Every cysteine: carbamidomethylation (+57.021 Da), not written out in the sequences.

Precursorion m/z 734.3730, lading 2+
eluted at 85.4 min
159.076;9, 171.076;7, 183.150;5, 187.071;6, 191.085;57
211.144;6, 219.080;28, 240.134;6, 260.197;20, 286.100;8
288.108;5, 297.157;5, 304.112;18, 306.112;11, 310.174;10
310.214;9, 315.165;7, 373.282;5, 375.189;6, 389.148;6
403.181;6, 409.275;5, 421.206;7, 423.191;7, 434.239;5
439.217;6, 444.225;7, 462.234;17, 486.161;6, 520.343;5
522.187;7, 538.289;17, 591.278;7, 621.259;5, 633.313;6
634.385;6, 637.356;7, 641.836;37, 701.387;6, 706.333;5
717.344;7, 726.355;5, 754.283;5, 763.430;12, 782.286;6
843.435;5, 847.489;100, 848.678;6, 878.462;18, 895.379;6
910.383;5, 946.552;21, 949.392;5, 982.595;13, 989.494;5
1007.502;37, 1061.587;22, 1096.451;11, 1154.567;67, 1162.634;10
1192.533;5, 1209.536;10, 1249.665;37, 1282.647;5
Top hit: SMSTDVPLVVEYK - 99%
Modified residues: none; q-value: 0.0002; Source protein: Proliferating cell nuclear antigen (PCNA, P57761); Taxon: Cricetulus griseus; Measured neutral mass: 1466.731 Da; Peptide ends: one end was not made by the enzyme
Fragment assignments:
159.076;9 none, 171.076;7 none, 183.150;5 int PL-CO, 187.071;6 none, 191.085;57 a2
211.144;6 int PL, 219.080;28 b2, 240.134;6 none, 260.197;20 none, 286.100;8 int STD-H2O
288.108;5 none, 297.157;5 none, 304.112;18 int STD, 306.112;11 b3, 310.174;10 y2
310.214;9 int VPL, 315.165;7 none, 373.282;5 none, 375.189;6 none, 389.148;6 b4-H2O
403.181;6 int STDV, 409.275;5 none, 421.206;7 y3-H2O, 423.191;7 none, 434.239;5 none
439.217;6 y3, 444.225;7 none, 462.234;17 none, 486.161;6 none, 520.343;5 none
522.187;7 b5, 538.289;17 y4, 591.278;7 none, 621.259;5 b6, 633.313;6 none
634.385;6 none, 637.356;7 y5, 641.836;37 none, 701.387;6 int PLVVEY, 706.333;5 none
717.344;7 none, 726.355;5 none, 754.283;5 none, 763.430;12 none, 782.286;6 none
843.435;5 none, 847.489;100 y7, 848.678;6 none, 878.462;18 none, 895.379;6 none
910.383;5 none, 946.552;21 y8, 949.392;5 none, 982.595;13 none, 989.494;5 none
1007.502;37 none, 1061.587;22 y9, 1096.451;11 none, 1154.567;67 none, 1162.634;10 y10
1192.533;5 none, 1209.536;10 none, 1249.665;37 y11, 1282.647;5 none

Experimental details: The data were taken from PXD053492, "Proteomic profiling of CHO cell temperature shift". Species of origin: Cricetulus griseus. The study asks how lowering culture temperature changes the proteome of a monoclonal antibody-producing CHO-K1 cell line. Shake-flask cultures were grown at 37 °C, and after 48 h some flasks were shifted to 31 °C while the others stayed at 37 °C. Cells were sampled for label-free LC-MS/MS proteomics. Sample details: strain: CHO-K1 (monoclonal antibody producing); material: cells; medium: SFM-II; treatment: 37 °C (no shift). Cleaved with trypsin. Instrument and fragmentation method: Orbitrap Eclipse, HCD.